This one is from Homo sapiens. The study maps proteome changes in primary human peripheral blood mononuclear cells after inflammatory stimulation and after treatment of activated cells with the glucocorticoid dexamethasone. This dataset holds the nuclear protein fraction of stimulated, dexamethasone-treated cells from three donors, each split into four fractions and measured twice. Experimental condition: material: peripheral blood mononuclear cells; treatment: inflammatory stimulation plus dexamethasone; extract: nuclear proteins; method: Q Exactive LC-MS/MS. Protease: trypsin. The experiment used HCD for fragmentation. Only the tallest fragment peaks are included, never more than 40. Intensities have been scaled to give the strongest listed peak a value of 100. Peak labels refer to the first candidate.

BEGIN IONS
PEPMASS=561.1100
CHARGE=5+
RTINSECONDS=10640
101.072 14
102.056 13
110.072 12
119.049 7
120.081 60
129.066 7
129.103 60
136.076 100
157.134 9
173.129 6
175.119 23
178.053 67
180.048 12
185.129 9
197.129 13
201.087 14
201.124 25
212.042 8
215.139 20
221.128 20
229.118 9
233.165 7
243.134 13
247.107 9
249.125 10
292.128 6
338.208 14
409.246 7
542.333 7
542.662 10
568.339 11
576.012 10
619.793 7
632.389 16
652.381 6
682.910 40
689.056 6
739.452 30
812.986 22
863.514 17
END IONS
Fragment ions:
y1+ +R: 175.119
y9++: 568.339
y10++ +K: 632.389
y11++ +T: 682.910
y12++ +L: 739.452
y13++ +F: 812.986
y13+++: 542.333
y14++ +T: 863.514
y14+++: 576.012
b2+ +EL: 243.134
b3-H2O+: 338.208
b4-H2O+: 409.246
a1+: 102.056
a2+: 215.139
int LA-CO: 157.134
int LA: 185.129
int AE: 201.087
int DL-CO: 201.124
int TF-CO: 221.128
int DL: 229.118
int TF: 249.125
imm Q: 101.072
imm H: 110.072
imm F: 120.081
imm Y: 136.076
y13+++ isotope: 542.662
Proposed peptide: ELLAEYQ(deam)DLTFLTKQEILLAHRR
Confidence in the match: 0.75
Other possibilities: ELLAEYQDLTFLTKQEILLAHRR picked at isotope +1 (0.15)
Deamidation and a 13C precursor both add about 1 Da.
Source protein: Calcium and integrin-binding protein 1 (CIB1, Q99828) | Organism: Homo sapiens